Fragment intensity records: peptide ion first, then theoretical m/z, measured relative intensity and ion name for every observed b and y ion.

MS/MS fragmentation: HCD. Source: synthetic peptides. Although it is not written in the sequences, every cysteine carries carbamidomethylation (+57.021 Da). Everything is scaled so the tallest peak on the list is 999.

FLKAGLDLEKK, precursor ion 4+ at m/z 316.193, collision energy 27
437.26/999 y8^2+
316.68/929 y5^2+
632.36/669 y5
404.25/599 y3
517.33/589 y4
259.17/569 y4^2+
372.23/569 y10^3+
501.30/569 y9^2+
275.21/539 y2
147.11/450 y1
401.74/420 y7^2+
802.47/310 y7
373.23/250 y6^2+
745.42/230 b7
873.50/180 y8
334.54/90 y9^3+

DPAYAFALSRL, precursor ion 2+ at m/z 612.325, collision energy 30
777.46/999 y7
284.12/879 b3
706.42/649 y6
940.53/569 y8
213.09/380 b2
559.36/290 y5
1011.56/220 y9
518.22/210 b5
447.19/180 b4
488.32/140 y4
375.24/90 y3
554.81/50 y10^2+
736.33/40 b7
665.29/30 b6
288.20/20 y2
546.78/20 b10^2+
849.41/20 b8

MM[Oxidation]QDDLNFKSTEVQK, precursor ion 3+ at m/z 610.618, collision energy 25
776.39/999 y13^2+
849.90/360 y14^2+
279.08/250 b2
712.36/250 y12^2+
597.33/190 y10^2+
691.36/160 y6
654.84/110 y11^2+
637.20/90 b5
147.11/70 y1
819.46/50 y7
374.24/40 y3
407.14/40 b3
275.17/30 y2
540.79/30 y9^2+
778.34/30 b13^2+
842.37/30 b14^2+
864.32/30 b7
483.77/20 y8^2+
1011.39/20 b8
410.23/10 y7^2+
522.17/10 b4
750.28/10 b6

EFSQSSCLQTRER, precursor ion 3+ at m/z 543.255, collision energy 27
568.78/999 y9^2+
676.32/859 y11^2+
525.26/350 y8^2+
632.81/250 y10^2+
481.75/80 y7^2+
277.12/40 b2
749.86/40 y12^2+
175.12/30 y1
401.73/30 y6^2+
281.16/10 y4^2+

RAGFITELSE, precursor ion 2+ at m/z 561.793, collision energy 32
775.41/999 b7
235.09/450 y2
148.06/300 y1
888.49/300 b8
545.32/120 b5
646.37/120 b6
975.53/120 b9
432.24/80 b4
348.18/30 y3
488.27/30 b9^2+
388.21/20 b7^2+
323.69/10 b6^2+

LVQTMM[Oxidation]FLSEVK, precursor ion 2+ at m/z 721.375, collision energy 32
1101.53/999 y9
462.26/916 y4
147.11/773 y1
213.16/738 b2
722.41/666 y6
246.18/642 y2
869.44/535 y7
1229.59/535 y10
1000.48/464 y8
575.34/369 y5
341.22/357 b3
375.22/166 y3
500.75/107 y8^2+
615.30/95 y10^2+
442.27/83 b4
435.23/48 y7^2+

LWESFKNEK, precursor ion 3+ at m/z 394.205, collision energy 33
390.20/999 y3
752.39/979 y6
147.11/539 y1
518.29/509 y4
881.44/450 y7
665.36/290 y5
376.70/250 y6^2+
300.17/170 b2
534.26/160 y8^2+
441.22/140 y7^2+
333.18/130 y5^2+
429.21/30 b3
259.65/20 y4^2+
516.25/20 b4
517.75/20 b8^2+

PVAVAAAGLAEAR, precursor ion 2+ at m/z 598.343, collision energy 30
829.45/999 y9
268.17/819 b3
999.56/809 y11
758.42/619 y8
197.13/549 b2
616.34/430 y6
687.38/360 y7
928.52/360 y10
367.23/330 b4
438.27/210 b5
509.31/130 b6
1098.63/120 y12
446.24/100 y4
246.16/90 y2
580.35/70 b7
559.32/60 y5
637.37/50 b8
375.20/40 y3

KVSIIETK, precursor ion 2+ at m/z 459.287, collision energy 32
690.40/999 y6
248.16/566 y2
789.47/469 y7
490.29/205 y4
147.11/169 y1
377.20/169 y3
228.17/84 b2
603.37/72 y5
771.46/72 b7
670.41/60 b6
541.37/36 b5
315.20/24 b3
428.29/24 b4

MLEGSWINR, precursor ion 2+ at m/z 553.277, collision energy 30
861.42/999 y7
732.38/549 y6
245.13/260 b2
974.51/210 y8
402.25/90 y3
588.33/90 y4
675.36/80 y5
289.16/70 y2
175.12/40 y1
374.17/40 b3

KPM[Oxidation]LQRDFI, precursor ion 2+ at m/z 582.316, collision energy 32
518.27/999 y8^2+
1035.53/820 y8
486.27/716 b4
791.44/552 y6
938.48/388 y7
443.23/268 b7^2+
678.36/268 y5
226.15/179 b2
516.77/149 b8^2+
132.10/75 y1
279.17/75 y2
385.72/45 b6^2+
373.19/30 b3
614.33/30 b5

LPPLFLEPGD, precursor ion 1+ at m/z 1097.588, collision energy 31
810.48/999 b7
568.35/879 b5
308.20/609 b3
681.43/529 b6
211.14/390 b2
984.50/380 y9
288.12/320 y3
421.28/270 b4
191.07/80 y2
417.16/30 y4
887.45/30 y8

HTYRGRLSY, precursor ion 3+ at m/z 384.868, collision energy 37
508.27/999 y8^2+
182.08/819 y1
376.21/569 y6^2+
595.32/519 y5
486.26/430 b8^2+
239.11/400 b2
269.11/350 y2
457.75/330 y7^2+
386.20/60 b6^2+
279.64/40 b4^2+
442.75/40 b7^2+
615.30/30 b5

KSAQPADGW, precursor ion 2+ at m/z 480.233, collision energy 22
545.24/999 y5
755.37/529 b8
415.23/450 b4
205.10/340 y1
583.32/290 b6
377.15/210 y3
698.35/130 b7
262.12/90 y2
287.17/30 b3
448.18/30 y4
512.28/30 b5
673.29/30 y6
216.13/10 b2
292.16/10 b6^2+